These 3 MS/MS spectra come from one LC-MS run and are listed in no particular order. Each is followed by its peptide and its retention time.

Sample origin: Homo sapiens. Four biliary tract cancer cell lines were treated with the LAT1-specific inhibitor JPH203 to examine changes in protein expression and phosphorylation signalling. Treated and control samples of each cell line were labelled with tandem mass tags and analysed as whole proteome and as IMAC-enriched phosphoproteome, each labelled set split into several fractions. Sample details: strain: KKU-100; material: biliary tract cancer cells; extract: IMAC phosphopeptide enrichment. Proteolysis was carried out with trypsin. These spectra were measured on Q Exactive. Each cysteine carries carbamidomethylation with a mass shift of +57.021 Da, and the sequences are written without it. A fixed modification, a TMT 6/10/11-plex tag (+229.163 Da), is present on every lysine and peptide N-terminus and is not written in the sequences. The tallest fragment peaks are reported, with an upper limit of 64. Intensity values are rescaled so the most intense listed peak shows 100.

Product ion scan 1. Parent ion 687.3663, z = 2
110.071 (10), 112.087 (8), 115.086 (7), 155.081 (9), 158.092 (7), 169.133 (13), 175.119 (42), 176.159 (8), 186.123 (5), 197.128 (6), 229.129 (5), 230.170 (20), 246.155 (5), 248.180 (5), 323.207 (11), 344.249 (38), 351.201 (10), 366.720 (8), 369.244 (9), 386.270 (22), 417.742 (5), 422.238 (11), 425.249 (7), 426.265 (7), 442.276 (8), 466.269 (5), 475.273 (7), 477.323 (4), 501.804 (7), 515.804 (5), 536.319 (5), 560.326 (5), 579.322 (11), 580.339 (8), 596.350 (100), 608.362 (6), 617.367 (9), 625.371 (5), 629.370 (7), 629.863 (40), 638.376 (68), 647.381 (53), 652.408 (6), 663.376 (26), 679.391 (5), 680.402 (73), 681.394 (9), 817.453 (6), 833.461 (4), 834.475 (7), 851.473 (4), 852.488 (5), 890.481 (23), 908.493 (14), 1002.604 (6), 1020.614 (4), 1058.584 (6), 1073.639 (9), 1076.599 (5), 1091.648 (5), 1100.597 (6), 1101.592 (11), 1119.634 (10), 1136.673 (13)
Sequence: RGPGT[Phospho]PGPVAR, 99%
Fragment annotation:
- 175.12: y1 +R
- 246.16: y2 +A
- 442.28: y4 +PV
- 596.35: y6 +PG
- 386.27: b1 +R
- 158.09: y1-NH3
- 229.13: y2-NH3
- 425.25: y4-NH3
- 579.32: y6-NH3
- 679.39: y7-H3PO4
- 833.46: y9-H3PO4
- 890.48: y10-H3PO4
- 426.27: b2-NH3
- 580.34: b4-NH3
- 680.40: b5-H3PO4
- 834.48: b7-H3PO4
- 417.74: b7-H3PO4++
- 466.27: b8-H3PO4++
- 515.80: b9-H3PO4++
- 638.38: precursor-H3PO4++
- 155.08: int GP
- 169.13: int PV-CO
- 197.13: int PV
- 351.20: int PGPV
- 422.24: int PGPVA
- 112.09: Imm-R-NH3
- 230.17: whole tag
Elution time: 33.1 minutes

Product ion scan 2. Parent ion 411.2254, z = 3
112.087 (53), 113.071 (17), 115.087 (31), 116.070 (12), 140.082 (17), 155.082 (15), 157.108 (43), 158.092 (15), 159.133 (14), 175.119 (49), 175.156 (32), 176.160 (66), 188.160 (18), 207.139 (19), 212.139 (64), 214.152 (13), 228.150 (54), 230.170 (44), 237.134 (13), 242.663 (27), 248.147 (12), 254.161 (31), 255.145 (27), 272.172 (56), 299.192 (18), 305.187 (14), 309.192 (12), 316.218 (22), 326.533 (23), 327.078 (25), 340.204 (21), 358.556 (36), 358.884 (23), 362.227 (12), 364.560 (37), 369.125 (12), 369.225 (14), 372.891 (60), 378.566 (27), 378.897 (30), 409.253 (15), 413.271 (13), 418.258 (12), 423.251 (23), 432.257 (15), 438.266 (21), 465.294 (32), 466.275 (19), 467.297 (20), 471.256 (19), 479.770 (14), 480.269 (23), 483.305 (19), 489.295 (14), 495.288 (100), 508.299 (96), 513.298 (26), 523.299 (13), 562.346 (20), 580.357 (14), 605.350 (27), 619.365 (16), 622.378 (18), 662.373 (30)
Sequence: S[Phospho]RGPPRPR, 99%
Fragment annotation:
- 175.12: y1 +R
- 272.17: y2 +P
- 622.38: y5 +PPR
- 340.20: y6++ +G
- 418.26: y7++ +R
- 157.11: y1-H2O
- 158.09: y1-NH3
- 254.16: y2-H2O
- 255.15: y2-NH3
- 508.30: y4-NH3
- 605.35: y5-NH3
- 662.37: y6-NH3
- 228.15: b2-H3PO4++
- 305.19: b4-H3PO4++
- 378.57: precursor-H3PO4+++
- 112.09: Imm-R-NH3
- 230.17: whole tag
Elution time: 24.5 minutes

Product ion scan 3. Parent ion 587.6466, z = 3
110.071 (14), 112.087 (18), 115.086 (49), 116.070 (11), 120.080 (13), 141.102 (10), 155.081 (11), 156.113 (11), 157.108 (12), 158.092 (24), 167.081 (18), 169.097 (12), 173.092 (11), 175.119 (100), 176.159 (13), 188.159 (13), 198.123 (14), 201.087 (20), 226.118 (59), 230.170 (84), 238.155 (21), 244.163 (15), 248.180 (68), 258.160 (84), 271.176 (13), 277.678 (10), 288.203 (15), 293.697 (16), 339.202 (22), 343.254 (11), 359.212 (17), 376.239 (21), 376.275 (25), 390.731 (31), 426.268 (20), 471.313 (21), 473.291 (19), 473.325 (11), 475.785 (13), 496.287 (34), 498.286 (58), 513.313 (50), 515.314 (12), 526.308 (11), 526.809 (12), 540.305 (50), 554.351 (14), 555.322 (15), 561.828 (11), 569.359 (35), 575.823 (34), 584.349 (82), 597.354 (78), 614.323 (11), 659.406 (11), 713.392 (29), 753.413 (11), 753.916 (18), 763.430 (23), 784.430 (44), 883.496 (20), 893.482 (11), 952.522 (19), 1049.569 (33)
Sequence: ERVPS[Phospho]VAEAPQLR, 99%
Fragment annotation:
- 175.12: y1 +R
- 288.20: y2 +L
- 513.31: y4 +PQ
- 584.35: y5 +A
- 713.39: y6 +E
- 784.43: y7 +A
- 883.50: y8 +V
- 359.21: b1 +E
- 515.31: b2 +R
- 258.16: b2++
- 157.11: y1-H2O
- 158.09: y1-NH3
- 271.18: y2-NH3
- 496.29: y4-NH3
- 952.52: y9-H3PO4
- 1049.57: y10-H3PO4
- 498.29: b2-NH3
- 597.35: b3-NH3
- 390.73: b5-H3PO4++
- 475.79: b7-H3PO4++
- 540.31: b8-H3PO4++
- 575.82: b9-H3PO4++
- 141.10: int AP-CO
- 169.10: int AP
- 173.09: int AE-CO
- 198.12: int PQ-CO
- 201.09: int AE
- 226.12: int PQ
- 339.20: int PQL
- 112.09: Imm-R-NH3
- 230.17: whole tag
Elution time: 56.9 minutes